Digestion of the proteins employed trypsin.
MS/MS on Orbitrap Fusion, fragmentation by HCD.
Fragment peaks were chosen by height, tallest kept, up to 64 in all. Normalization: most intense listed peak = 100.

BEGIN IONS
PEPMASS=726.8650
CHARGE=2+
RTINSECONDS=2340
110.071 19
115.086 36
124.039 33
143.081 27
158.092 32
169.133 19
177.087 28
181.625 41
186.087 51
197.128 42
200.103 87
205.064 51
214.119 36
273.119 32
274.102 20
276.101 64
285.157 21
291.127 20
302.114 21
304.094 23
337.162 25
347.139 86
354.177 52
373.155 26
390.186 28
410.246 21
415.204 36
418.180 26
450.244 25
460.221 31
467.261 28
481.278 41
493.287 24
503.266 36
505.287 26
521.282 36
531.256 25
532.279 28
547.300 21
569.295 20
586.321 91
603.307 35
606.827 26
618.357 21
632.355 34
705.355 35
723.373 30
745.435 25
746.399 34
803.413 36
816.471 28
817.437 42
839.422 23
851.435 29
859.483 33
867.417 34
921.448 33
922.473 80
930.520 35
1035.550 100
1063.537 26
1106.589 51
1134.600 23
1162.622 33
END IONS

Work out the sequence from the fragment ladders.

The precursor ion (m/z 726.8650, charge 2+) has a neutral mass of 1451.715 Da.

Stepping through the y ions from the C-terminus, beginning from water plus a proton (19.018):
y2 177.087: +158.069 = possibly A + S, or G + T
y3 291.127: +114.040 = N
y? 586.321: +295.194 = a gap that this step does not resolve
y? 723.373: +137.052 = H
y? 851.435: +128.062 = Q
y? 922.473: +71.038 = A
y? 1035.550: +113.077 = L/I
y? 1106.589: +71.039 = A
What remains between the final y ion and the whole peptide (MH+)? 346.13 = a gap that this step does not resolve

Here is the b series, read from the N-terminus and starting from a proton (1.007):
b2 143.081: +142.074 = tentatively A + A
b3 200.103: +57.022 = G
b4 347.139: +147.036 = M(+15.99)
b5 418.180: +71.041 = A
b6 531.256: +113.076 = L/I
b? 867.417: +336.161 = a gap that this step does not resolve
b? 1063.537: +196.120 = possibly P + V
b? 1162.622: +99.085 = V
Last b ion to whole peptide (MH+, less water): 272.09 = a gap that this step does not resolve

That gives [142.074 Da]GM[+15.9949]ALAQH[196.120 Da]VN[158.069 Da]; these steps do not settle the rest. Mass does not tell L from I, so L stands for either.

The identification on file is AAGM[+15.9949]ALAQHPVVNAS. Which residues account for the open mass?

AA weighs 142.074, for the gap of 142.074.
PV weighs 196.121, for the gap of 196.120.
AS weighs 158.069, for the gap of 158.069.
The whole peptide comes to 1451.719 Da, against 1451.715 measured.

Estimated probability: 99%
Fragment matches:
y10: 1035.55
y6: 586.32
b3: 200.10
b4: 347.14
y9: 922.47
int. AGM[+15.9949]: 276.10
b5-64: 354.18
int. NA: 186.09
int. GM[+15.9949]: 205.06
y11: 1106.59
int. PV: 197.13
int. PVVNA: 481.28
a2: 115.09
b9-64: 803.41
int. VN: 214.12
a6: 503.27
y7-18: 705.36
b9: 867.42
b12: 1162.62
y3-18: 273.12
int. NA-28: 158.09
y7: 723.37
y8: 851.44
y2: 177.09
b6-64: 467.26
b11(2+): 532.28
b2: 143.08
b11: 1063.54
b5: 418.18
b6: 531.26
int. AQH: 337.16
int. LAQH: 450.24
a9: 839.42
int. VNA: 285.16
y3: 291.13
y6-17: 569.30
y3-17: 274.10
int. PV-28: 169.13
immonium H: 110.07